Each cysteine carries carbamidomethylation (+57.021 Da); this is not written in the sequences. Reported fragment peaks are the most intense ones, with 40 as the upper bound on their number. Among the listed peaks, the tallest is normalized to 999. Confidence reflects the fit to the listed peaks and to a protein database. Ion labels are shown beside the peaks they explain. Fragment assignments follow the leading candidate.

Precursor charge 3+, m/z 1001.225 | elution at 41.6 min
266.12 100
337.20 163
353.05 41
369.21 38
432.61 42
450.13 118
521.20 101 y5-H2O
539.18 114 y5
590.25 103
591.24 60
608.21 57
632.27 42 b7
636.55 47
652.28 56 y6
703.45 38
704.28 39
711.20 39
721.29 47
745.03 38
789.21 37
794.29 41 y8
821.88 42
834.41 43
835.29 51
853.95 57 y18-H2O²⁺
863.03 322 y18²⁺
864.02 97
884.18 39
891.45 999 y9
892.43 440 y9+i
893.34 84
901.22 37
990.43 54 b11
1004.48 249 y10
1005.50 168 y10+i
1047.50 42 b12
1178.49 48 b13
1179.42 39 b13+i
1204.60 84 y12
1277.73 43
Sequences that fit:
#1 AVAAMTSSSLAGMVPPAALASILPAALPVAPR (fairly confident, 90%)
Modified residues: none | Calculated mass: 3000.6504 Da | Share of listed intensity explained: 66% | Cleavages seen: 11 of 31 | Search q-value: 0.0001 | Protein match: LD24714p (Prp40, Q9VQK5) | Species: Drosophila melanogaster | Observed mass: 3000.653 Da

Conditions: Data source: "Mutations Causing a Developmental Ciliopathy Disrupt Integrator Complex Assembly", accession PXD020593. Species listed for the study: Drosophila melanogaster and Homo sapiens. Sample conditions: strain: S2. Digestion was done with trypsin. Spectra from Orbitrap Fusion. Fragment m/z values are accurate only to about 0.5.